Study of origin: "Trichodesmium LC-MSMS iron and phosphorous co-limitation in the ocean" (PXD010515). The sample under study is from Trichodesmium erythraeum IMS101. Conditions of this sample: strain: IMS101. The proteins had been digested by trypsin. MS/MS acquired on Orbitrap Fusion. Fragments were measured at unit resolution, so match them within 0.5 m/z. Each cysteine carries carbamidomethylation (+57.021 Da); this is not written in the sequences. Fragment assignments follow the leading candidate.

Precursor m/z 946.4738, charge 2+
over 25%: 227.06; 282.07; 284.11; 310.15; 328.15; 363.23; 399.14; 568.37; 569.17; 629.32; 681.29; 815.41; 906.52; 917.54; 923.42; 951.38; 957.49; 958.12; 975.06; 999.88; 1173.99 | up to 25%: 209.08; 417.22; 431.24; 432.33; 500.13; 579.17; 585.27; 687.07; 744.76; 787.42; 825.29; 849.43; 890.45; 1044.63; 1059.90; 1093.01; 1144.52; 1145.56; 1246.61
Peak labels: 431.24 [y4], 568.37 [y5], 681.29 [y6], 1144.52 [y10], 417.22 [b4], 227.06 [b2-H2O], 328.15 [b3-H2O], 399.14 [b4-H2O], 500.13 [b5-H2O], 629.32 [b6-H2O], 1145.56 [y10 isotope]
Candidate peptides: {"(+42.01)-TTTATETSVNYLHIGNK": "good"}
Mass error: +0.4 ppm
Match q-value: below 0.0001
Protein: TPR repeat (Tery_1499, Q115N9)
Protein's organism: Trichodesmium erythraeum
Observed mass: 1890.933 Da